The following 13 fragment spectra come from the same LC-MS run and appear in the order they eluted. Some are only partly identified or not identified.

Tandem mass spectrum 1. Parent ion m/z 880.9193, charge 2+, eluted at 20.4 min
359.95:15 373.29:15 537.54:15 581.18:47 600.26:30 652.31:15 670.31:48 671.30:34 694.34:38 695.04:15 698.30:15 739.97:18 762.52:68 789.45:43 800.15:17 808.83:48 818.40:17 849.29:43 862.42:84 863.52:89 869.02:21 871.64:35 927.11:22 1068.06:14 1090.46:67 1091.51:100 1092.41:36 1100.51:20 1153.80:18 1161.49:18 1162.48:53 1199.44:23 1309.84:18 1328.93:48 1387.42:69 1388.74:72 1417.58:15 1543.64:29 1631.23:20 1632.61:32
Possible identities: {"KDEPEAPEESSETLAK as its M+1 isotope": "more likely than not, 75%"}
Fragment annotation: y10 at 1090.46; y11 at 1161.49; y13 at 1387.42; y13++ at 694.34; b3 at 373.29; b6 at 670.31; b11 at 1199.44; b11++ at 600.26; b6-H2O at 652.31; b5-H2O or y11++ at 581.18; parent-H2O++ at 871.64

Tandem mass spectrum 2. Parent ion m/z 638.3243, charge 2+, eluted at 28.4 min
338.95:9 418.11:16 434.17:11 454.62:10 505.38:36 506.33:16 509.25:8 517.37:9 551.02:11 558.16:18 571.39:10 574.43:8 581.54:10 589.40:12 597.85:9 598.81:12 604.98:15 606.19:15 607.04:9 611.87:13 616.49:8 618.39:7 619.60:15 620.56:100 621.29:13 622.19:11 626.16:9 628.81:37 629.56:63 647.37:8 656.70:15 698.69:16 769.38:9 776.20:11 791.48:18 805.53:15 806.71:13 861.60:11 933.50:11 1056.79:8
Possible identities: {"IGENGSVLSGGER as its M+1 isotope": "highly likely, 95%"}
Molecular formula: C51H87N17O21; Backbone bonds with an ion: 6 of 12; Residues whose order the peaks leave open: G2-N4, G5-S6, G10-R13
Fragment annotation: y4 at 418.11; y5 at 505.38; y6 at 618.39; y9 at 861.60; y12++ at 581.54; b6 at 558.16; parent-H2O++ at 628.81; y5 isotope at 506.33

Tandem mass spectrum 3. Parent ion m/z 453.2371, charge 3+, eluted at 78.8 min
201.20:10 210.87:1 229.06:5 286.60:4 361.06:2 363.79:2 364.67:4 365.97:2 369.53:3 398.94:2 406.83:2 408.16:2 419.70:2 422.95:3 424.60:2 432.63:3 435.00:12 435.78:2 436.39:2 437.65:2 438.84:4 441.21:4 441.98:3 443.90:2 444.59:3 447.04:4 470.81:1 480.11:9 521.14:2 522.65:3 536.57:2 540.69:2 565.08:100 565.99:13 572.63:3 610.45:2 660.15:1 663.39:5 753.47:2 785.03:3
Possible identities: unknown

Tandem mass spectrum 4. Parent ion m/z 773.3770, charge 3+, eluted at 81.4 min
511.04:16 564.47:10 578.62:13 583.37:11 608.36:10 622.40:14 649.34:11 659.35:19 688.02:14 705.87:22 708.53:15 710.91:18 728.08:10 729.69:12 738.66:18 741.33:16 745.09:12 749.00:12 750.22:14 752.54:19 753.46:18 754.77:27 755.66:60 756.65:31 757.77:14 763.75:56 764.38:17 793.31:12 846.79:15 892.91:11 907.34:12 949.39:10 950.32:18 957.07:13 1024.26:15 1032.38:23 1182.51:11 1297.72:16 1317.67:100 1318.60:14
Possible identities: {"IARPEEDEELDIDDIKTGMK as its M+1 isotope": "more likely than not, 75%"}
Fragment annotation: y5 at 564.47; y8 at 907.34; y9++ at 511.04; b10 at 1182.51; b11 at 1297.72; b11++ at 649.34; b12++ at 705.87; b13++ at 763.75; y6-H2O at 659.35; b7-H2O at 793.31

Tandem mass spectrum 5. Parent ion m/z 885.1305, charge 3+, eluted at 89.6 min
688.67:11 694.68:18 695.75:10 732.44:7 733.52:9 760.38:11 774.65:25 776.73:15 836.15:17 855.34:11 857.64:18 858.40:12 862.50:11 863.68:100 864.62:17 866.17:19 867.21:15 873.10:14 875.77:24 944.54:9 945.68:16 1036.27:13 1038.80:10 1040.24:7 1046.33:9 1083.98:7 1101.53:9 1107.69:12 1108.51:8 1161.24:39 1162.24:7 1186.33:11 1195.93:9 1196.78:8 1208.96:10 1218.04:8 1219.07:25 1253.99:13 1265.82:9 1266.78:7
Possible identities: {"M(+15.99)LAHLLKYDSAQGTYALADKVEAK as its M+1 isotope": "almost certain, 98%"}
Molecular formula: C118H190N30O37S; Backbone bonds with an ion: 10 of 23; Residues whose order the peaks leave open: M1-A3, H4-L5, L6-D9, S10-Q12, G13-T14, A16-L17, A18-D19, K20-E22
Fragment annotation: y7 at 760.38; y9 at 944.54; y10 at 1107.69; y12 at 1265.82; y15++ at 776.73; y19++ at 1036.27; y21++ at 1161.24; y21+++ at 774.65; b9 at 1101.53; b12++ at 694.68; b19++ at 1040.24; b22++ at 1218.04; b23++ at 1253.99; y23+++ or b23+++ at 836.15; y10 isotope at 1108.51; y12 isotope at 1266.78

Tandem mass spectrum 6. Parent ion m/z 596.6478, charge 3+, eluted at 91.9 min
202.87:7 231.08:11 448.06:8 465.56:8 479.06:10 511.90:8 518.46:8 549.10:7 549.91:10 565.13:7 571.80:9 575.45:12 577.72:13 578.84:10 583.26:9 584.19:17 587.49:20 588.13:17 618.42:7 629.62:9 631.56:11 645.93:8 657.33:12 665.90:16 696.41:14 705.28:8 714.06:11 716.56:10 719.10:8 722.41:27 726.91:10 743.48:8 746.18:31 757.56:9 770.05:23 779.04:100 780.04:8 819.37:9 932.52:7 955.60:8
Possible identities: {"TEILDRLNTLDDNVR as its M+1 isotope": "almost certain, 99%"}
Molecular formula: C74H127N23O28; Backbone bonds with an ion: 6 of 14; Residues whose order the peaks leave open: T1-E2, D5-N8, T9-L10, D11-N13, V14-R15
Fragment annotation: y5 at 618.42; y11++ at 665.90; y12++ at 722.41; y13++ at 779.04; b2 at 231.08; b8 at 955.60; b13++ at 757.56; y13-H2O++ at 770.05

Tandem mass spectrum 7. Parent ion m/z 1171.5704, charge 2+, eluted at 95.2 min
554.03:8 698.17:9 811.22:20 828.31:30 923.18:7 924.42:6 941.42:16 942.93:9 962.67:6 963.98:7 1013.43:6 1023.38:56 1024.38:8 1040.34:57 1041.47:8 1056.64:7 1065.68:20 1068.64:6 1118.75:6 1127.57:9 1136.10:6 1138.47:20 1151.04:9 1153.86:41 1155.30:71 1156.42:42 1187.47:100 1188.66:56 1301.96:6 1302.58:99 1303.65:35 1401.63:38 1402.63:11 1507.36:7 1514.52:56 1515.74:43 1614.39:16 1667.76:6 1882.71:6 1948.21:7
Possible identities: {"IVGGCANNVLVDPQTGEELEER": "highly likely, 90%"}
Molecular formula: C97H160N28O37S; Precursor mass error: +1.8 ppm; Backbone bonds with an ion: 6 of 21; Residues whose order the peaks leave open: I1-V2, G3-V9, P13-E17, E18-R22
Fragment annotation: y10 at 1187.47; y11 at 1302.58; y12 at 1401.63; y13 at 1514.52; y20++ at 1065.68; b9 at 828.31; b10 at 941.42; b11 at 1040.34; b12 at 1155.30; b17 at 1667.76; y20-H2O++ at 1056.64; b9-NH3 at 811.22; b10-H2O at 923.18; b11-NH3 at 1023.38; b12-NH3 at 1138.47; a12 at 1127.57; b11-NH3 isotope at 1024.38; b11 isotope at 1041.47; b12 isotope at 1156.42; y10 isotope at 1188.66; y11 isotope at 1303.65; y12 isotope at 1402.63

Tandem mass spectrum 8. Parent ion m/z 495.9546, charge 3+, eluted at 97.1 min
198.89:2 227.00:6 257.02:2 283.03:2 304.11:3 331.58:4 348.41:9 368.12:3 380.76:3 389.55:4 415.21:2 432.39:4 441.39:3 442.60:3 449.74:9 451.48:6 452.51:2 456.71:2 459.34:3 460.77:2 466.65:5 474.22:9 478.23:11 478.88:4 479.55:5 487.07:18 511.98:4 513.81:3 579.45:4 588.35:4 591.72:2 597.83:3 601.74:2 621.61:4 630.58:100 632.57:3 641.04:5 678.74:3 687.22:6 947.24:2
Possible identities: {"ILGEGDLEKALTVK": "more likely than not, 80%"}
Fragment annotation: y8++ at 451.48; y11++ at 601.74; y12++ at 630.58; b9++ at 478.23; b10++ at 513.81

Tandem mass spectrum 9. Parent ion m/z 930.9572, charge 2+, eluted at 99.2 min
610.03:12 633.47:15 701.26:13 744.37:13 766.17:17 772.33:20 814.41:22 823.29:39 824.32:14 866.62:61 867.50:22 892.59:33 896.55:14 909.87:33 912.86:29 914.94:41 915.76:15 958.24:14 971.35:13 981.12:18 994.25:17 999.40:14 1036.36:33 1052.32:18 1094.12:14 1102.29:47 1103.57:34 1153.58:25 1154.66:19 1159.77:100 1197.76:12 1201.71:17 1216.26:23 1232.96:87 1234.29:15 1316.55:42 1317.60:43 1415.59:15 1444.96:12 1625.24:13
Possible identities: {"TIDDVYTADYLWEKK as its M+1 isotope": "almost certain, 99%"}
Molecular formula: C86H126N18O28; Backbone bonds with an ion: 6 of 14; Residues whose order the peaks leave open: T1-I2, A8-D9, Y10-K15
Fragment annotation: y6 at 866.62; y8 at 1052.32; y9 at 1153.58; y10 at 1316.55; y11 at 1415.59; y13++ at 823.29; b9 at 994.25; y13-H2O++ at 814.41; y6 isotope at 867.50; y9 isotope at 1154.66; y10 isotope at 1317.60

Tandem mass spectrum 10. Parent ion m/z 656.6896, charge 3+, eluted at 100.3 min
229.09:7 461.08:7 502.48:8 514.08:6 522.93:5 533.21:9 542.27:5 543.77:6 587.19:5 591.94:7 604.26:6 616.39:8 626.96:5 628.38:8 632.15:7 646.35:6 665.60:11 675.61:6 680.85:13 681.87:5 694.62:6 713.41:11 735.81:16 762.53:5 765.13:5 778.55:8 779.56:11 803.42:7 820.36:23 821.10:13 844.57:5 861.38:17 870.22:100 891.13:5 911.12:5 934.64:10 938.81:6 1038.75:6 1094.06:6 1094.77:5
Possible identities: {"VEVGLTYIYGIGRPTSNK as its M+1 isotope": "more likely than not, 65%", "VEVGLTYIYGIGRPTSN(+0.98)K": "less likely, 15%"}
The extra dalton could be deamidation or an isotope peak.
Fragment annotation (top candidate): y13++ at 735.81; y15++ at 820.36; y16++ at 870.22; y17++ at 934.64; b2 at 229.09; b7 at 762.53; b17++ at 911.12; y16-H2O++ or y16-NH3++ at 861.38

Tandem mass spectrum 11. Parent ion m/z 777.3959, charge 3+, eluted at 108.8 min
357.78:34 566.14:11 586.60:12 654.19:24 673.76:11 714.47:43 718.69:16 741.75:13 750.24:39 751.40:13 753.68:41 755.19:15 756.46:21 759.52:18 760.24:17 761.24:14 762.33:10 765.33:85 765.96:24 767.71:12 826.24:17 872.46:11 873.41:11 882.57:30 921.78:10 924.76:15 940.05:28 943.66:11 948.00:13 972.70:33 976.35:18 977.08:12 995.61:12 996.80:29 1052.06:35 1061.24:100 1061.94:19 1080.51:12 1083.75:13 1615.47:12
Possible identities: {"AHELDLLTTPYVFDPDQARK as its M+1 isotope": "highly likely, 90%"}
Molecular formula: C105H161N27O33; Backbone bonds with an ion: 9 of 19; Residues whose order the peaks leave open: L7-T8, T9-V12, F13-D14, P15-K20
Fragment annotation: y6 at 714.47; y6++ at 357.78; y8 at 976.35; y12++ at 718.69; y14++ at 826.24; y15++ at 882.57; y16++ at 940.05; y17++ at 996.80; y18++ at 1061.24; y19+++ at 753.68; b5 at 566.14; y18-H2O++ at 1052.06

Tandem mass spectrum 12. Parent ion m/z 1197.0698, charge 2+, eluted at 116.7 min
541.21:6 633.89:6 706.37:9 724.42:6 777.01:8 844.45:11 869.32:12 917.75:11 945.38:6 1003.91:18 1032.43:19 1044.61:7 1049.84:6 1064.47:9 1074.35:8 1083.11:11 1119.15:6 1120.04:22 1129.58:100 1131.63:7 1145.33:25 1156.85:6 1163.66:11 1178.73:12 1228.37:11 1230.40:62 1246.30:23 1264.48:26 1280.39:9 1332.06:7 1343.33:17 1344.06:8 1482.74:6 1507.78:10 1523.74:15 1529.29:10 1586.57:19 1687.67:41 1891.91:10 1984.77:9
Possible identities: {"LDTGN(+0.98)GFTGGEITPYYDSLLMK": "highly likely, 95%"}
Molecular formula: C107H161N23O37S; Precursor mass error: +4.4 ppm; Backbone bonds with an ion: 10 of 21; Residues whose order the peaks leave open: L1-D2, T3-G4, G9-I12, Y16-K22
Fragment annotation: y7 at 869.32; y8 at 1032.43; y9 at 1129.58; y10 at 1230.40; y14 at 1586.57; y15++ at 844.45; y16++ at 917.75; y17 at 1891.91; y18++ at 1003.91; y20++ at 1083.11; b12 at 1163.66; b13 at 1264.48; y21-H2O++ at 1131.63; b6-H2O at 541.21; b12-H2O at 1145.33; b13-H2O at 1246.30; b19-H2O at 1984.77; y6 or b7 at 706.37; y11 or b14-H2O at 1343.33; y15 or b16 at 1687.67

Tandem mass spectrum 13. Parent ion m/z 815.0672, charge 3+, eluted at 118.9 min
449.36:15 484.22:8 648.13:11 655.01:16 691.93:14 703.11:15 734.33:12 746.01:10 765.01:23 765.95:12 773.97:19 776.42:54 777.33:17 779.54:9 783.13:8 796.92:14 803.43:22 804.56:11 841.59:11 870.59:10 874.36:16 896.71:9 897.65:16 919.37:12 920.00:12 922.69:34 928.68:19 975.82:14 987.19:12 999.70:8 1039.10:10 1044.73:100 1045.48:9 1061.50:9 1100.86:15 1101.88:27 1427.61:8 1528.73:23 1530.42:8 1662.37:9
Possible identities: {"ELLDEYEFPGDDTPIVIGSALK, carrying a sodium ion in place of a proton (+21.982 Da) at an undetermined site": "about even, 40%"}
Fragment annotation: y9 at 897.65; y9++ at 449.36; y14++ at 691.93; y17++ at 922.69; y18++ at 987.19; y19++ at 1044.73; y20++ at 1100.86; b8 at 1061.50; b13++ at 773.97; b16++ at 928.68; b12-H2O at 1427.61; b13-H2O++ at 765.01; b16-H2O++ at 919.37

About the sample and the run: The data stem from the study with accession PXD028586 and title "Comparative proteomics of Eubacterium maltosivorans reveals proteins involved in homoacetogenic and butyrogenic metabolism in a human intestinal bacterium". This sample is of Eubacterium maltosivorans origin. Eubacterium maltosivorans, a human intestinal acetogen, was grown on lactate plus acetate, on H2/CO2, or on glucose to find proteins involved in lactate use and in the Wood-Ljungdahl pathway. Cell proteomes from each growth condition (three biological replicates each) were compared. Sample conditions: material: cells; time: late exponential phase. The proteins had been digested by trypsin. For these measurements the instrument was LTQ Orbitrap and fragmentation was done by CID. MS2 resolution: low (0.5 m/z tolerance).